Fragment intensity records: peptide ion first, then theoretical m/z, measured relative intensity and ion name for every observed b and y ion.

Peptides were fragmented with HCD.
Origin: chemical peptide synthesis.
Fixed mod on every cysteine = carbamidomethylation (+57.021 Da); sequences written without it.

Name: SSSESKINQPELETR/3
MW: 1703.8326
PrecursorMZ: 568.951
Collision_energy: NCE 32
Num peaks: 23
175.071 19 b2
175.119 7 y1
276.167 22 y2
372.698 27 y6^2
391.146 3 b4
405.209 10 y3
417.204 2 b8^2
481.233 2 b9^2
518.293 29 y4
606.273 3 b6
614.338 6 y10^2
647.336 15 y5
657.854 12 y11^2
719.357 5 b7
722.376 5 y12^2
744.389 100 y6
765.892 19 y13^2
809.408 5 y14^2
833.400 7 b8
872.447 7 y7
961.458 5 b9
986.490 19 y8
1099.574 12 y9

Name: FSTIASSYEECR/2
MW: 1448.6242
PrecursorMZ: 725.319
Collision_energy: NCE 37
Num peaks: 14
175.119 15 y1
235.108 11 b2
335.150 32 y2
336.155 9 b3
464.192 17 y3
593.235 12 y4
756.298 17 y5
843.330 28 y6
930.362 69 y7
1001.399 100 y8
1114.483 20 y9
1115.489 9 b10
1215.531 9 y10
1302.563 5 y11

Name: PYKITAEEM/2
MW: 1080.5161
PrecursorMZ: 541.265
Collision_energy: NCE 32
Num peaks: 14
150.058 100 y1
261.123 27 b2
279.101 13 y2
337.697 5 b6^2
389.218 33 b3
402.219 13 b7^2
466.740 19 b8^2
502.302 23 b4
603.350 18 b5
674.387 15 b6
803.430 43 b7
821.407 28 y7
932.472 20 b8
984.471 19 y8

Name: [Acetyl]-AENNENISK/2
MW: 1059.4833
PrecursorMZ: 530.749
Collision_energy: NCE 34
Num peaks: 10
147.113 40 y1
234.145 100 y2
243.098 13 b2
347.229 20 y3
461.272 30 y4
590.314 25 y5
600.226 7 b5
704.357 30 y6
818.400 42 y7
947.443 9 y8